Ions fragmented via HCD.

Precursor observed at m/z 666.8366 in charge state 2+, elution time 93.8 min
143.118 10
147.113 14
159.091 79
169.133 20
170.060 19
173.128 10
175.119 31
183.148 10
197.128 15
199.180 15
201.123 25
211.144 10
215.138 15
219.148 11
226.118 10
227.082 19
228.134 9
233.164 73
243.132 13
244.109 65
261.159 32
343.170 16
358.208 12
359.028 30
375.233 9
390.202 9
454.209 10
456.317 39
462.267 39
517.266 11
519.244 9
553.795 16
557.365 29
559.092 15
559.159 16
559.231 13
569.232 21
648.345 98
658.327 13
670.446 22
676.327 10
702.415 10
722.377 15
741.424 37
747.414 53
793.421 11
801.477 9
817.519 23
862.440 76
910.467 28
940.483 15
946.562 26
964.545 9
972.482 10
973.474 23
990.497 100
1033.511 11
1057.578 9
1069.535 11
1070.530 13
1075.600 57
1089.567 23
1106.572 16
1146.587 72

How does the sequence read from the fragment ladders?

Taking the precursor at m/z 666.8366 with its charge of 2+, we get a neutral mass of 1331.659 Da.

y-ion series, C-terminus onward, starting at 19.018 (water plus a proton):
y1 175.119: +156.101 = R
y3 375.233: +200.114 = maybe L/I + S, or T + V; order not shown
y4 462.267: +87.034 = S
y5 648.345: +186.078 = W
y6 747.414: +99.069 = V
y7 862.440: +115.026 = D
y8 990.497: +128.057 = Q
y9 1089.567: +99.070 = V
y10 1146.587: +57.020 = G
Last y -> MH+ (whole peptide): 186.08 = W

Sequence with mass gaps: WGVQDVWS[200.114]R.

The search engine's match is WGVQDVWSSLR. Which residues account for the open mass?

200.114 Da is SL, whose residues add up to 200.116.
The whole peptide comes to 1331.662 Da, against 1331.659 measured.

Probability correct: 0.99
Peak annotations: W immonium = 159.091; int(SL-CO) = 173.128; y1 = 175.119; int(SL) = 201.123; int(VQ) = 228.134; b2 = 244.109; y3-NH3 = 358.208; y3 = 375.233; b4-NH3 = 454.209; y4 = 462.267; b5-NH3 = 569.232; y5 = 648.345; p-NH3²⁺ = 658.327; y6 = 747.414; y7 = 862.440; y8-H2O = 972.482; y8-NH3 = 973.474; y8 = 990.497; y9 = 1089.567; y10 = 1146.587
Further peaks fit a co-eluting peptide: LFEFAGYDVLR (2+), giving b2 = 261.159; b3 = 390.202; y6 = 722.377; y7 = 793.421; y8 = 940.483; y9 = 1069.535